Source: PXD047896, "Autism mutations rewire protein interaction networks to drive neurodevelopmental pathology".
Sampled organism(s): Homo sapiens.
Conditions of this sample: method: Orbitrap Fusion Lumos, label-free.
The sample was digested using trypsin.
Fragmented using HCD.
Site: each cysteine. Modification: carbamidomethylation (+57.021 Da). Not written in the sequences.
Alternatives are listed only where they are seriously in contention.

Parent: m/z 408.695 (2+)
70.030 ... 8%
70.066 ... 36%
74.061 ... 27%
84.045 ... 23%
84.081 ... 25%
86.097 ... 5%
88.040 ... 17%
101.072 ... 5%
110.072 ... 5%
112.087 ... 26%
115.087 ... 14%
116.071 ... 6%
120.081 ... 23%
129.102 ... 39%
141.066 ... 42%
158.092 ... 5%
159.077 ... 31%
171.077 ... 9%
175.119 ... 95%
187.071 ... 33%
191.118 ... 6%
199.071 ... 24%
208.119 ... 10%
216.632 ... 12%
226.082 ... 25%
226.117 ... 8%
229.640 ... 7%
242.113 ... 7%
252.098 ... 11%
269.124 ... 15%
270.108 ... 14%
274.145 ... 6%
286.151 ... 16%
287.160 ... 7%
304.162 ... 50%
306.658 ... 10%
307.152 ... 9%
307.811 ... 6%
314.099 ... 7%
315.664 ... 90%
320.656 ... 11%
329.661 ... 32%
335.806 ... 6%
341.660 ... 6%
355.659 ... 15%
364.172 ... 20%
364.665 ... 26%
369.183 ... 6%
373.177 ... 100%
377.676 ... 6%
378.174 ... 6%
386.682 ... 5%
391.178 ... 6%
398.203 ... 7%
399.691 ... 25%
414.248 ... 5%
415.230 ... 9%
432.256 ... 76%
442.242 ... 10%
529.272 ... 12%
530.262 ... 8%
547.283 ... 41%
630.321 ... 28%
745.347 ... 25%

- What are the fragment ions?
  y1: 175.119
y2: 304.162
y3: 432.256
y4: 547.283
y4^2: 274.145
b3: 270.108
y1-17: 158.092
y2-18: 286.151
y3-18: 414.248
y3-17: 415.230
y4-18: 529.272
y4-17: 530.262
b3-18: 252.098
a1: 88.040
a3: 242.113
p-18^2: 399.691
GPDK internal: 398.203
P immonium: 70.066
E-18 immonium: 84.045
K-17 immonium: 84.081
R-17 immonium: 112.087

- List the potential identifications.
  DGPDKER [fairly high]

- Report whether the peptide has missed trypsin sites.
  The peptide has 1, after K5.

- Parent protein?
  Ankyrin repeat domain-containing protein 11 (ANKRD11, Q6UB99), residues 1013 to 1019.